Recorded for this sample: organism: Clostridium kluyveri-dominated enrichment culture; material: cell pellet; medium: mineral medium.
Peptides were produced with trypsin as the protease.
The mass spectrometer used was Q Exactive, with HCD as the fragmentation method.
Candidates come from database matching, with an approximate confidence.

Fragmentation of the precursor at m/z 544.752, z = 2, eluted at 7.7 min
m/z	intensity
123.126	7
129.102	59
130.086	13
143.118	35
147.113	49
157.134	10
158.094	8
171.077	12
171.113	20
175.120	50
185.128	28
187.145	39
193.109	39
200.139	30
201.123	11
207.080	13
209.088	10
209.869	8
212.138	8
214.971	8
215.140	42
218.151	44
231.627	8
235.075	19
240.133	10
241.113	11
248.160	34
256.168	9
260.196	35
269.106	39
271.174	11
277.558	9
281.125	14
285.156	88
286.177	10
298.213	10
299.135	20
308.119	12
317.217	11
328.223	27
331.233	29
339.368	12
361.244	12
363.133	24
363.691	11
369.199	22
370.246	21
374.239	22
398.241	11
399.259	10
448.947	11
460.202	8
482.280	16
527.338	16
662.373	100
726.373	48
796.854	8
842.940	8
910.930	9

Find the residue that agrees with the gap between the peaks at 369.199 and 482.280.
It works out to 113.081, which fits leucine or isoleucine (L/I) (residue mass 113.084).

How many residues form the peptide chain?
9 amino acid residues.

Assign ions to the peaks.
175.120 [y1] | 369.199 [y3] | 482.280 [y4] | 726.373 [y6] | 363.691 [y6 2+] | 235.075 [b2] | 363.133 [b3] | 158.094 [y1-NH3] | 662.373 [y6-CH4SO] | 171.077 [b2-CH4SO] | 299.135 [b3-CH4SO] | 207.080 [a2]

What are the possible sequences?
M(+15.99)SQPM(+15.99)IGHR
ID confidence: 98%

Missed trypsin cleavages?
Zero.

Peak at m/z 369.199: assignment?
m/z 369.199 represents y3, namely the last 3 residues (GHR), charge 1+.

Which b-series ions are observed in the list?
b2 and b3.

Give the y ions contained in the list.
y1, y3, y4 and y6.